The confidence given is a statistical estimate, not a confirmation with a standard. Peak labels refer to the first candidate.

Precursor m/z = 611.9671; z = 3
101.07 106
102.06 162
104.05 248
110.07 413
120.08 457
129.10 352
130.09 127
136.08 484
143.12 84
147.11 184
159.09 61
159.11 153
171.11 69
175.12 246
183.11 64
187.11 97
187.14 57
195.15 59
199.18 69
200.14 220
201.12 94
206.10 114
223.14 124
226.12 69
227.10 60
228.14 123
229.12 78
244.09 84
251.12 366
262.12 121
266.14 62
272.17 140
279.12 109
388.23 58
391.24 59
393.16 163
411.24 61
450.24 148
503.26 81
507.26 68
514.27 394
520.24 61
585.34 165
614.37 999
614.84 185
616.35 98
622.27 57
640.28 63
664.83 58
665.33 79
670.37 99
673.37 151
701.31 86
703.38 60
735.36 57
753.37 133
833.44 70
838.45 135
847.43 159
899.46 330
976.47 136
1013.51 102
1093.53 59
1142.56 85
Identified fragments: {"102.06": "Imm-E", "104.05": "Imm-M", "120.08": "Imm-F", "175.12": "y(1)", "251.12": "a(2)", "272.17": "y(2)", "279.12": "b(2)", "393.16": "b(3)", "450.24": "y(8)²⁺", "507.26": "y(9)²⁺", "616.35": "y(5)", "664.83": "y(12)²⁺", "665.33": "y(12)²⁺ iso1", "673.37": "y(6)", "899.46": "y(8)", "1013.51": "y(9)", "1142.56": "y(10)"}
Ranked matches: {"MFNISVENPEGSEKPR": 0.99}
Mods: none
Formula: C78H124N22O27S
Calculated monoisotopic mass: 1832.8727 Da
Explained intensity: 31%
Source protein: proline--tRNA ligase (CAALFM_C703660CA, Q59R20)
Residues whose order the peaks leave open: M1-F2, S5-V6, P9-E10, S12-K14

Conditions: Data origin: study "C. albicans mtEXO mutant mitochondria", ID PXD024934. Derived from Candida albicans. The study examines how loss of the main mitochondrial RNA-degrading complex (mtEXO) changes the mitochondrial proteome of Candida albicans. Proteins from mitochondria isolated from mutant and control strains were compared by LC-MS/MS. The sample: material: isolated mitochondria; extract: FASP trypsin digest. The digestion used trypsin. Run on LTQ Orbitrap Elite, fragmented with HCD.